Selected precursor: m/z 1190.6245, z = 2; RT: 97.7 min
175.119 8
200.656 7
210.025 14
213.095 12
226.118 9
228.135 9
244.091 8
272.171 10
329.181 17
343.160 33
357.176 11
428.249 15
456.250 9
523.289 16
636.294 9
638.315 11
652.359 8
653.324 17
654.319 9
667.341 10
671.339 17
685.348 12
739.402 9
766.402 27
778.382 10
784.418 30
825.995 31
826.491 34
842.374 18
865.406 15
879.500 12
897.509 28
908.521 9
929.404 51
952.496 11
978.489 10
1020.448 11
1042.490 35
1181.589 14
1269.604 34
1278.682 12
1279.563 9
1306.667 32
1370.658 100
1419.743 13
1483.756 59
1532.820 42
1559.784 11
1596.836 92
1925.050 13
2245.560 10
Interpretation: VGADINTILITNLLSGM[Oxidation]DYNVK
Probability correct: 99%
Explained intensity: 69% | Backbone bonds with an ion: 13 of 21 | Source protein: Collagen alpha-1(XIV) chain (COL14A1, Q05707) | Protein's organism: Homo sapiens
Assignments:
| m/z | ion |
|---|---|
| 523.29 | y4 |
| 638.32 | y5 |
| 842.37 | y7 |
| 929.40 | y8 |
| 1042.49 | y9 |
| 1269.60 | y11 |
| 1370.66 | y12 |
| 1483.76 | y13 |
| 1596.84 | y14 |
| 228.14 | b3 |
| 343.16 | b4 |
| 456.25 | b5 |
| 671.34 | b7 |
| 784.42 | b8 |
| 897.51 | b9 |
| 865.41 | y8-CH4SO |
| 978.49 | y9-CH4SO |
| 1306.67 | y12-CH4SO |
| 1419.74 | y13-CH4SO |
| 653.32 | b7-H2O |
| 654.32 | b7-NH3 |
| 766.40 | b8-H2O |
| 879.50 | b9-H2O |
| 428.25 | a5 |
| 244.09 | internal GAD |
| 329.18 | internal INT |
| 357.18 | internal GADI |

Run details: Sample from Homo sapiens. Experimental condition: material: lung tissue; clinical group: adjacent non-malignant lung tissue; method: nanoLC-MS/MS, Q Exactive Plus, data-dependent, label-free. Precursor fragmentation: HCD.